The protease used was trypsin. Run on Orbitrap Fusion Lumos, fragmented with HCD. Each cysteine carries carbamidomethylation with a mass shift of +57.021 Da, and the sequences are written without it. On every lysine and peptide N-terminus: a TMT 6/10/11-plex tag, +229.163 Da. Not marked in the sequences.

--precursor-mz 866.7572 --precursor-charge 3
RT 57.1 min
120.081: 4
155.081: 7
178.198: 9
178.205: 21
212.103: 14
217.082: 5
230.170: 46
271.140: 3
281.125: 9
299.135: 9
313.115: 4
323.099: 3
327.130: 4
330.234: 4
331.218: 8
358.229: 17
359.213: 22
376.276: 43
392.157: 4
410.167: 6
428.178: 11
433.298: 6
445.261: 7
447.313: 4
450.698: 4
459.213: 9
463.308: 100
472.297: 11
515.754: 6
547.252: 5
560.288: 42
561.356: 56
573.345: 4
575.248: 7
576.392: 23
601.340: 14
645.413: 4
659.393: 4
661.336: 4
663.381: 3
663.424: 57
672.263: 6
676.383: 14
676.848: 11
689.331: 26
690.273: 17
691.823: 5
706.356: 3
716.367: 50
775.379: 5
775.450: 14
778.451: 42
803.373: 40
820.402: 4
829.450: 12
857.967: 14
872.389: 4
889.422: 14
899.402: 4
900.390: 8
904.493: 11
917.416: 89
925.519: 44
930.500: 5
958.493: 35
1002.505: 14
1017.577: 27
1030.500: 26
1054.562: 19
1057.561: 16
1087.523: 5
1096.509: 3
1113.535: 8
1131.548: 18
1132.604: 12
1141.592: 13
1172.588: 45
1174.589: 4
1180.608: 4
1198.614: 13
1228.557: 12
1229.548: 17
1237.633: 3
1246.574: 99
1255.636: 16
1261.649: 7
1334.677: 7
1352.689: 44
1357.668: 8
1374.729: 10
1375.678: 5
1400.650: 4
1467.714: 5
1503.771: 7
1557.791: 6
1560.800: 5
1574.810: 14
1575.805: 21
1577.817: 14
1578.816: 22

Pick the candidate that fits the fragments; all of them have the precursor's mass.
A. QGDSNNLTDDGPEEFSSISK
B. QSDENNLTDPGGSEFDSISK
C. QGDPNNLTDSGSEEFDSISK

B. Ion matches (b and y): 6 for A, 23 for B and 8 for C.

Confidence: very high, 99%
Annotated peaks: y1 at 376.276; y2 at 463.308; y3 at 576.392; y4 at 663.424; y5 at 778.451; y6 at 925.519; y7 at 1054.562; y8 at 1141.592; y9 at 1198.614; y10 at 1255.636; y11 at 1352.689; y11 2+ at 676.848; y12 at 1467.714; b1 at 358.229; b2 at 445.261; b3 at 560.288; b4 at 689.331; b5 at 803.373; b6 at 917.416; b7 at 1030.500; b8 at 1131.548; b9 at 1246.574; b11 at 1400.650; y4-H2O at 645.413; y9-H2O at 1180.608; y10-H2O at 1237.633; y11-H2O at 1334.677; b6-H2O at 899.402; b6-NH3 at 900.390; b8-H2O at 1113.535; b9-H2O at 1228.557; b9-NH3 at 1229.548; a1 at 330.234; a4 at 661.336; a5 at 775.379; a6 at 889.422; a7 at 1002.505; int PG at 155.081; int PGG at 212.103; int TD at 217.082; int PGGS at 299.135; int DPGG at 327.130; int PGGSE at 428.178; int PGGSEF at 575.248; Imm-F at 120.081; whole tag at 230.170
Further peaks fit a co-eluting peptide: ELEDLEVDGQK/2 at m/z 866.97, with b2 at 472.297; y3 at 561.356; b3 at 601.340; y4 at 676.383; b4 at 716.367; y5 at 775.450; b5 at 829.450; y6 at 904.493; b6 at 958.493; y7 at 1017.577; b7 at 1057.561; y8 at 1132.604; b8 at 1172.588; y9 at 1261.649; b10 at 1357.668; y10 at 1374.729